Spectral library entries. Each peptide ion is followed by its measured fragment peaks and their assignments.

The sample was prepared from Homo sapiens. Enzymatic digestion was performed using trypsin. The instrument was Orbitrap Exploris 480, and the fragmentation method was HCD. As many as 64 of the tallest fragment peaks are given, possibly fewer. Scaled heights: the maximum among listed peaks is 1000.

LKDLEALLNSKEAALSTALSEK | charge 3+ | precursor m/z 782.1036
129.102 1000 (y1-H2O),
130.087 29 (y1-NH3),
147.113 61 (y1),
185.128 22 (int. AL),
197.165 24,
201.123 37 (int. LS),
216.134 39 (int. SK),
225.161 25 (b2-NH3),
226.119 22,
228.454 40,
228.486 36,
229.119 38 (int. DL),
242.187 105 (b2),
258.145 29 (y2-H2O),
272.124 43 (int. EAA),
276.157 26 (y2),
313.151 21,
314.172 40 (int. LEA),
339.203 22 (b3-H2O),
357.213 112 (b3),
358.162 49 (int. DLE),
363.188 117 (y3),
385.208 54 (int. EAAL),
429.198 111 (int. DLEA),
470.303 28,
476.272 60 (y4),
514.277 20,
542.281 57,
547.306 46 (y5),
554.385 27,
599.342 36 (b5),
600.335 19,
648.356 52 (y6),
655.365 23,
668.365 20,
670.377 52 (b6),
677.884 20 (b12^2),
678.384 20 (b12^2 iso1),
714.386 27,
724.885 33 (y14^2),
735.390 153 (y7),
744.410 48 (y21^3),
827.469 27,
837.968 38 (y16^2),
838.467 46 (y16^2 iso1),
848.472 123 (y8),
873.486 76 (y17^2),
896.547 39 (b8),
919.510 125 (y9),
929.495 34 (y18-NH3^2),
938.008 75 (y18^2),
990.547 157 (y10),
994.548 48 (y19^2),
995.050 75 (y19^2 iso1),
1043.067 27 (y20-H2O^2),
1052.069 189 (y20^2),
1101.586 23 (y11-H2O),
1113.584 24,
1119.588 165 (y11),
1247.682 43 (y12),
1334.711 54 (y13),
1448.760 77 (y14),
1561.856 38 (y15),
1562.823 27
Confidence in the match: 99%